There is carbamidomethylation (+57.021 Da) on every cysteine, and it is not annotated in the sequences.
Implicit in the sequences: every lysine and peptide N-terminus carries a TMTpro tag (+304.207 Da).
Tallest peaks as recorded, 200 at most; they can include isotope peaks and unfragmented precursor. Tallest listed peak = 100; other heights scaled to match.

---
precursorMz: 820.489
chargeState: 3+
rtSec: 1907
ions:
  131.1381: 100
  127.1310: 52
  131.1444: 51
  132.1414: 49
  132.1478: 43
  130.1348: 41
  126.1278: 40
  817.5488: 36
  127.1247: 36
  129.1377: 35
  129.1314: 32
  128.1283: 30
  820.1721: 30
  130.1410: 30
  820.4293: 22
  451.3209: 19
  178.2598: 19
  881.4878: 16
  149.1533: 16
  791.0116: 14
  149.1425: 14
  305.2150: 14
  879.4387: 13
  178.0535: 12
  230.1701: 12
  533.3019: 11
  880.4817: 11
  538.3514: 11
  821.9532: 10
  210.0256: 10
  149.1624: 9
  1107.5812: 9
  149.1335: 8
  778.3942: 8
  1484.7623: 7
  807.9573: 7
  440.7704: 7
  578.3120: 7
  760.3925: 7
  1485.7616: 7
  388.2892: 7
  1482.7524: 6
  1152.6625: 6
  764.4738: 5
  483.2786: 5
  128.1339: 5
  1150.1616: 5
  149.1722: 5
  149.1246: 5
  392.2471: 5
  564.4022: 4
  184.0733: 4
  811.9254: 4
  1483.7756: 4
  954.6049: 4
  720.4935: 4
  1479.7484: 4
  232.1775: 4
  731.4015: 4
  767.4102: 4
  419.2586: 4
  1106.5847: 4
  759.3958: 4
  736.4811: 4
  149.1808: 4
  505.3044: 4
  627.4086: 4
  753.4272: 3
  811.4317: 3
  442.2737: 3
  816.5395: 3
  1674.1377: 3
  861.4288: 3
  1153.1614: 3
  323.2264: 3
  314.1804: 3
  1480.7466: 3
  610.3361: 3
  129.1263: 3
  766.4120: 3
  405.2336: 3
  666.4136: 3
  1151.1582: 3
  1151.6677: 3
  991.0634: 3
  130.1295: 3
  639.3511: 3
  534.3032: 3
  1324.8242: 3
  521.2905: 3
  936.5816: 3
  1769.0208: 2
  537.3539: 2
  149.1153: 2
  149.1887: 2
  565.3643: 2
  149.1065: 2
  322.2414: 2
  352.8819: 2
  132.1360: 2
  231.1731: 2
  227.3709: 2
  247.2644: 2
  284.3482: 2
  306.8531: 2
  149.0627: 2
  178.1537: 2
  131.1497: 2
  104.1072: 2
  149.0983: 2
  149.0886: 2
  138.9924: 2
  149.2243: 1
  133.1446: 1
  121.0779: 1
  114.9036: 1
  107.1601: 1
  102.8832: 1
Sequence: SGEAETPPKHPGVLK
P(correct): 99%
Modified residues: only the fixed ones; Formula: C92[13C]21H186N22[15N]6O31; Bond coverage: 9 of 14; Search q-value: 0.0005; Protein match: BAG family molecular chaperone regulator 3 (Bag3, Q9JLV1); Protein's organism: Mus musculus; Measured neutral mass: 2458.445 Da
Explained peaks: 126.1278: reporter; 127.1247: reporter; 127.1310: reporter; 128.1283: reporter; 128.1339: reporter; 129.1263: reporter; 129.1314: reporter; 129.1377: reporter; 130.1295: reporter; 130.1348: reporter; 130.1410: reporter; 131.1381: reporter; 131.1444: reporter; 131.1497: reporter; 132.1360: reporter; 132.1414: reporter; 132.1478: reporter; 133.1446: reporter; 305.2150: intact tag; 392.2471: b1; 451.3209: y1; 564.4022: y2; 578.3120: b3; 720.4935: y4; 753.4272: b9(2+); 764.4738: internal PPKH; 778.3942: b5; 791.0116: y9(2+); 817.5488: y5; 861.4288: b6-H2O; 879.4387: b6; 954.6049: y6

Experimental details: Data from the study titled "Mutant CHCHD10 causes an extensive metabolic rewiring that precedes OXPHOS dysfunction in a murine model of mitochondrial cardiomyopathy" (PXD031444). The origin of the sample is Mus musculus. The sample: material: heart. The protease here was trypsin. The spectra come from Orbitrap Fusion Lumos, and fragmentation was by HCD.